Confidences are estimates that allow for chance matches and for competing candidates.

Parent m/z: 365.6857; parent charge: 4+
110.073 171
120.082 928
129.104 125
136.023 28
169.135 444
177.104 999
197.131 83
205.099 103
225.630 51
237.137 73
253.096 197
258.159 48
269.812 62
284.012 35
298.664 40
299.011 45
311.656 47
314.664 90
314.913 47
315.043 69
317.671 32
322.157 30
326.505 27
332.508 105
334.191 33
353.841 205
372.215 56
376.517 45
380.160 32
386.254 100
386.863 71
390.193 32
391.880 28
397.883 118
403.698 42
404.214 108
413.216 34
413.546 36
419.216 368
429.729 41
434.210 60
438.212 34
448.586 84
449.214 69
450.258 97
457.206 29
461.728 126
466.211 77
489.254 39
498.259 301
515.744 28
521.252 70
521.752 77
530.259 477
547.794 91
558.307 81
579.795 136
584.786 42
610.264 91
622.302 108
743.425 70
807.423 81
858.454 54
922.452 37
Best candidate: GFPVHDGKGDM(ox)RK
Estimated confidence: 0.99
Modifications: oxidation on M11
Molecular formula: C62H98N20O19S
Precursor mass error: +6.8 ppm
Matched intensity: 82%
Backbone bonds with an ion: 7 of 12
Precursor neutral mass: 1458.714 Da
Stretches of unproven order: G1-F2, G7-K8, G9-D10, M11-K13
What each peak is:
| m/z | ion |
|---|---|
| 450.258 | y3 |
| 225.630 | y3²⁺ |
| 622.302 | y5 |
| 311.656 | y5²⁺ |
| 807.423 | y7 |
| 404.214 | y7²⁺ |
| 269.812 | y7³⁺ |
| 922.452 | y8 |
| 461.728 | y8²⁺ |
| 530.259 | y9²⁺ |
| 353.841 | y9³⁺ |
| 579.795 | y10²⁺ |
| 386.863 | y10³⁺ |
| 419.216 | y11³⁺ |
| 314.664 | y11⁴⁺ |
| 205.099 | b2 |
| 129.104 | y1-H2O |
| 386.254 | y3-CH4SO |
| 558.307 | y5-CH4SO |
| 743.425 | y7-CH4SO |
| 372.215 | y7-CH4SO²⁺ |
| 858.454 | y8-CH4SO |
| 429.729 | y8-CH4SO²⁺ |
| 498.259 | y9-CH4SO²⁺ |
| 521.252 | y9-H2O²⁺ |
| 547.794 | y10-CH4SO²⁺ |
| 177.104 | a2 |
| 169.135 | int. PV-CO |
| 197.131 | int. PV |
| 237.137 | int. VH |
| 253.096 | int. HD |
| 334.191 | int. PVH |
| 438.212 | int. HDGK |
| 110.073 | immonium H |
| 120.082 | immonium F |
| 314.913 | y11⁴⁺ iso1 |
| 521.752 | y9-H2O²⁺ iso1 |

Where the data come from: Species of origin: Homo sapiens. The experiment used HCD for fragmentation.